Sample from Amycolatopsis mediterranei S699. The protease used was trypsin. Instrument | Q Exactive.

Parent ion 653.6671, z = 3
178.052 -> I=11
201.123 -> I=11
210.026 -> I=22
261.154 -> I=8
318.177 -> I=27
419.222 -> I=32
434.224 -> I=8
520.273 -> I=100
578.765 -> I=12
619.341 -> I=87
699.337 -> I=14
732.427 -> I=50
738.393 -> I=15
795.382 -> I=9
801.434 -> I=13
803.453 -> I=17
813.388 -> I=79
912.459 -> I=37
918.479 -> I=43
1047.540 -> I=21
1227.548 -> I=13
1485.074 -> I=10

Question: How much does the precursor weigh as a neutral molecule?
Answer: 1957.979 Da, obtained as 3 × (m/z − 1.00728).

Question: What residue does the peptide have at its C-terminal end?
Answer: K = lysine.

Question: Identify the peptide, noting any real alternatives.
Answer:
1. VHSFLDNVEDALVTTGGGK, probability 0.99

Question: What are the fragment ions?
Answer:
520.273,y_6
619.341,y_7
813.388,b_7
732.427,y_8
918.479,y_10
912.459,b_8
419.222,y_5
318.177,y_4
1047.540,y_11
803.453,y_9
699.337,b_6
1227.548,b_11
578.765,b_10^2
201.123,internal VT
795.382,b_7-H2O
261.154,y_3

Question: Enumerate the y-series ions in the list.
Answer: y3, y4, y5, y6, y7, y8, y9, y10 and y11.

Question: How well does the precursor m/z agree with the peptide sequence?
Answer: The error is +2.5 ppm relative to the theoretical m/z of 653.6654.

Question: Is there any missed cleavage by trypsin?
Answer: No.